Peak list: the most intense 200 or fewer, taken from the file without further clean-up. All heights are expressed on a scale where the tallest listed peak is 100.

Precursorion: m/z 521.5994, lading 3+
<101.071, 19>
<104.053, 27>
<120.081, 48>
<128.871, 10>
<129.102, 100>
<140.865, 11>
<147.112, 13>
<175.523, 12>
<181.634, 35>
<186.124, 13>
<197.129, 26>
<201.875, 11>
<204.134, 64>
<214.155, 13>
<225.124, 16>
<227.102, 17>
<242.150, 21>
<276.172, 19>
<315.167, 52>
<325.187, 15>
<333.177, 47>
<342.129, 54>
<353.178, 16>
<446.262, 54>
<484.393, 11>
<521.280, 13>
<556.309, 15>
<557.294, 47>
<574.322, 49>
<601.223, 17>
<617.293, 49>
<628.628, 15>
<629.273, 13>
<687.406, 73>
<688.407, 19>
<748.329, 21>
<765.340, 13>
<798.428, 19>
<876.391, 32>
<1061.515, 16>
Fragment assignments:
101.07: imm Q
104.05: imm M
120.08: imm F
129.10: y1-H2O
147.11: y1
186.12: y2-H2O
204.13: y2
214.16: QL-CO internal
227.10: PE internal
242.15: QL internal
276.17: b2
315.17: y3-H2O
333.18: y3
342.13: PED internal
446.26: y4
556.31: y5-H2O
557.29: y5-NH3
574.32: y5
617.29: b5
687.41: y6
688.41: y6 13C
748.33: b6
798.43: y7-NH3
876.39: b7
1061.52: y9
Peptide: FKPEDMQLQIEGK, 0.99
Modified residues: none | Formula: C69H111N17O22S | Calculated monoisotopic mass: 1561.7810 Da | Error: -3.0 ppm | Backbone bonds with an ion: 10 of 12 | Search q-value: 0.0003 | Neutral mass: 1561.776 Da

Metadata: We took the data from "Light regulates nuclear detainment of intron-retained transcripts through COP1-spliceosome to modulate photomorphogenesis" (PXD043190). The sample was taken from Arabidopsis thaliana. Cleavage enzyme: trypsin. Acquired on Orbitrap Fusion with HCD.